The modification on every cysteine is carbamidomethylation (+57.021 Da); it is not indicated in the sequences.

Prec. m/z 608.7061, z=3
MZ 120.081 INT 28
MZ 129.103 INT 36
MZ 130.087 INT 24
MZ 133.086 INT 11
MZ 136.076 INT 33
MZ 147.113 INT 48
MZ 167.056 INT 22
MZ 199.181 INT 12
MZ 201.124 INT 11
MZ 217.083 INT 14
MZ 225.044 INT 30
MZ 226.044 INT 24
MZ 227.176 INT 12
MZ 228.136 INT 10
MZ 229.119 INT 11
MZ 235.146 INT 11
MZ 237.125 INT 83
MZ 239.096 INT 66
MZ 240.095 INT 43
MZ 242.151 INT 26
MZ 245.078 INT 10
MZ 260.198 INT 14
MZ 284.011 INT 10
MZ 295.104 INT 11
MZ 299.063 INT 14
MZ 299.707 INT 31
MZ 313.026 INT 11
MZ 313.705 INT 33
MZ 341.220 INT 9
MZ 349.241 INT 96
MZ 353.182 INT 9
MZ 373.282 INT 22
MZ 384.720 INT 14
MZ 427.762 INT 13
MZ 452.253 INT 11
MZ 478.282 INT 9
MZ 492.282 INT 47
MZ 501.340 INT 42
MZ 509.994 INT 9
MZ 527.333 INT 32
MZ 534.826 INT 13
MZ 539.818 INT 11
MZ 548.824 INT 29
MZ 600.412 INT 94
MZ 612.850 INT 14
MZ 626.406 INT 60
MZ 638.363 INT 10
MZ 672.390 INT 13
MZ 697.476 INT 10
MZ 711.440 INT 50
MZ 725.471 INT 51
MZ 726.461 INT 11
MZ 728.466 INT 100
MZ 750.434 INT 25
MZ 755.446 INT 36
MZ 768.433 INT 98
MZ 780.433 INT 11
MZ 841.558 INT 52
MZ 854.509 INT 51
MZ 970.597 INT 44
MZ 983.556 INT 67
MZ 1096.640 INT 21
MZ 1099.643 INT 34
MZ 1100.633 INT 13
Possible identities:
1. KRIEVVEELQVQILK, confident
Chemical formula: C82H146N22O24; Theoretical neutral mass: 1823.0880 Da; Precursor mass error: +4.6 ppm; Explained intensity: 57%; Bonds covered: 11 of 14; Source protein: E3 ubiquitin-protein ligase RNF123 (RNF123, Q5XPI4); Taxon: Homo sapiens; Neutral mass: 1823.096 Da
Fragment matches: 129.103 (y1-H2O), 130.087 (y1-NH3), 147.113 (y1), 199.181 (int IL-CO), 201.124 (int EV-CO), 227.176 (int IL), 228.136 (int QV), 229.119 (int EV), 242.151 (int LQ), 260.198 (y2), 313.705 (b5^2), 341.220 (int LQV), 373.282 (y3), 427.762 (b7^2), 492.282 (b8^2), 501.340 (y4), 527.333 (b4), 539.818 (b9-H2O^2), 548.824 (b9^2), 600.412 (y5), 612.850 (b10^2), 626.406 (b5), 697.476 (a6), 711.440 (y6-NH3), 725.471 (b6), 728.466 (y6), 841.558 (y7), 854.509 (b7), 970.597 (y8), 983.556 (b8), 1096.640 (b9), 1099.643 (y9)

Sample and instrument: The sample analysed here came from Homo sapiens. Proteolysis was carried out with trypsin. Ions fragmented via HCD.